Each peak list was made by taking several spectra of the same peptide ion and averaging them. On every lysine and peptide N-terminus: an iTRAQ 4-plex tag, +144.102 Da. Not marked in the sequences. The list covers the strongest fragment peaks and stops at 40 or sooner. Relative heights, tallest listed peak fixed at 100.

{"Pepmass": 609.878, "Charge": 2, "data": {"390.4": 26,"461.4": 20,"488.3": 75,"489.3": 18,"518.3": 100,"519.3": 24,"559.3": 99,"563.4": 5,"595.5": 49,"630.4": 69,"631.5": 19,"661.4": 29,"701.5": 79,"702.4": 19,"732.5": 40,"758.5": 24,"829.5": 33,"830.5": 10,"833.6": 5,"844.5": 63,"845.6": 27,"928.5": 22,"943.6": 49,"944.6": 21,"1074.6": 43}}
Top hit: MVIAAAGAVK
Confidence: confident, 99%
Modifications: only the fixed ones
Formula: C49[13C]6H99N13[15N]2O13S
Calculated mass: 1217.7409 Da
Cleavages seen: 9 of 9
Source protein: Probable mitochondrial-processing peptidase subunit beta, mitochondrial (MPPbeta, Q42290)
Order not fixed by the main ion series: none
Fragment annotation: 390.4 = y(2) +VK | 461.4 = y(3) +A | 518.3 = y(4) +G | 844.5 = y(8) | 943.6 = y(9) +V | 488.3 = b(3) +MVI | 559.3 = b(4) +A | 630.4 = b(5) +A | 701.5 = b(6) +A | 758.5 = b(7) +G | 829.5 = b(8) +A | 928.5 = b(9) +V | 489.3 = b(3) iso1 | 519.3 = y(4) iso1 | 631.5 = b(5) iso1 | 702.4 = b(6) iso1 | 830.5 = b(8) iso1 | 845.6 = y(8) iso1 | 944.6 = y(9) iso1

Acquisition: Sample source (organism): Arabidopsis thaliana. The peptide ions were fragmented by CID. Fragments were measured at unit resolution, so match them within 0.5 m/z.